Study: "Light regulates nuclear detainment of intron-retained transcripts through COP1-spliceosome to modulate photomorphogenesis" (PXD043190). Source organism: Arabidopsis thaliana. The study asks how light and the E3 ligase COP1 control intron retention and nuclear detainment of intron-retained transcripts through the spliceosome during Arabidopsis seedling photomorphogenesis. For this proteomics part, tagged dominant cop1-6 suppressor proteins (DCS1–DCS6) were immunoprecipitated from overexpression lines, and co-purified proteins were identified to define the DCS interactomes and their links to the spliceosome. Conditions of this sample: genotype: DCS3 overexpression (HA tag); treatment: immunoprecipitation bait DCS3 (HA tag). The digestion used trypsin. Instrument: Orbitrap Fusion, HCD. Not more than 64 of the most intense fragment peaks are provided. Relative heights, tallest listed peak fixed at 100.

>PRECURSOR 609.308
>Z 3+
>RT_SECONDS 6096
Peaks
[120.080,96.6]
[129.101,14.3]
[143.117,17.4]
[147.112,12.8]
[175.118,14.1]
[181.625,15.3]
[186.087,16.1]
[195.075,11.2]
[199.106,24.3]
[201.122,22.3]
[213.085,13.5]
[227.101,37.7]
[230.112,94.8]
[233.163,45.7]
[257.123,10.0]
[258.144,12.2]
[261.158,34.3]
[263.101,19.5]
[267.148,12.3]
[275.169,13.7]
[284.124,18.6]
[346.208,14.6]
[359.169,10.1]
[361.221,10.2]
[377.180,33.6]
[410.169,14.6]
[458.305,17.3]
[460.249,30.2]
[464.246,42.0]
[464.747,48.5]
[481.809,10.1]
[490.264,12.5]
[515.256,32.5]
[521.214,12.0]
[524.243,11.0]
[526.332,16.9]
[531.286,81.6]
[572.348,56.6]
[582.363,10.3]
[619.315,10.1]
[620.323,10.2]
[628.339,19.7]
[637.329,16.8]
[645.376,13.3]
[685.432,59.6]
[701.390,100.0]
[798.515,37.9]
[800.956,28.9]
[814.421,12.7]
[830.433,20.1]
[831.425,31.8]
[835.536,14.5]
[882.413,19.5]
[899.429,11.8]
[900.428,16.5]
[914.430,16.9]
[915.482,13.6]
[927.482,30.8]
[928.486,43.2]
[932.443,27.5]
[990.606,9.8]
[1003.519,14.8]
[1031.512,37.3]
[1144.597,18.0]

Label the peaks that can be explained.
* 147.112 = y1
* 275.169 = y2
* 346.208 = y3
* 460.249 = y4
* 531.286 = y5
* 701.390 = y7
* 830.433 = y8
* 927.482 = y9
* 464.246 = y9++
* 261.158 = b2
* 490.264 = b4
* 637.329 = b5
* 899.429 = b7
* 129.101 = y1-H2O
* 258.144 = y2-NH3
* 619.315 = b5-H2O
* 233.163 = a2
* 257.123 = int. ANA
* 284.124 = int. PEG
* 359.169 = int. FTQ-H2O
* 377.180 = int. FTQ
* 410.169 = int. FFD
* 120.080 = Imm-F
* 464.747 = y9++ M+1

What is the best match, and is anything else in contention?
IFTQFFDPEGIANAQK, probability 0.99

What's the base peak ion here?
The signal at m/z 701.390 corresponds to y7, namely the last 7 residues (GIANAQK), charge 1+.

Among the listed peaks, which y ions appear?
y1, y2, y3, y4, y5, y7, y8 and y9.

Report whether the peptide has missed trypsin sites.
Count: 0.

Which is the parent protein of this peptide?
(thale cress) hypothetical protein (AT9943_LOCUS2847, A0A7G2DZ50), residues 109 to 124; it is shared, with other genes numbering 1.